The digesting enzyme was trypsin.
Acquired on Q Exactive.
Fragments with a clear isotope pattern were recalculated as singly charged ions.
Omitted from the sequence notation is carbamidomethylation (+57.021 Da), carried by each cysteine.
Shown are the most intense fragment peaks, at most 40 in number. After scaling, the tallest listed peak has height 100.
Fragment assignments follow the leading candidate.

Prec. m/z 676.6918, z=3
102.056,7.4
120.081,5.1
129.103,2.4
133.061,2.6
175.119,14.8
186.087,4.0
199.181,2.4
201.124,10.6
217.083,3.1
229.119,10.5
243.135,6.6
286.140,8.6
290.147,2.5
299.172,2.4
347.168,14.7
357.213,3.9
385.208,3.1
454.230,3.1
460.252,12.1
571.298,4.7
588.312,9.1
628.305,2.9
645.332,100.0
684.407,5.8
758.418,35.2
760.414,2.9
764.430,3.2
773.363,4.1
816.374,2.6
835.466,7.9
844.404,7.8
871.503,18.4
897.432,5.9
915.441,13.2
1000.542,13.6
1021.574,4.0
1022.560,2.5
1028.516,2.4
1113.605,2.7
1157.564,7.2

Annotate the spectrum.
645.332,y6
758.418,y7
871.503,y8
175.119,y1
347.168,y3
1000.542,y9
915.441,b10
460.252,y4
201.124,a2
229.119,b2
588.312,y5
286.140,b3
844.404,b9
102.056,imm(E)
1157.564,b12
243.135,int(LE)
897.432,b10-H2O
773.363,b8
186.087,int(GQ)
357.213,a4
385.208,b4
454.230,b5-H2O
628.305,y6-NH3
290.147,y2
1028.516,b11
299.172,int(LGQ)

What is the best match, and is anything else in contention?
VEGVSVSDAALELLGQIGDR (99%)

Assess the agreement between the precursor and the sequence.
Theory gives m/z 676.6918; the error is then 0.0 ppm.

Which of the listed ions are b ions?
b2, b3, b4, b8, b9, b10, b11 and b12.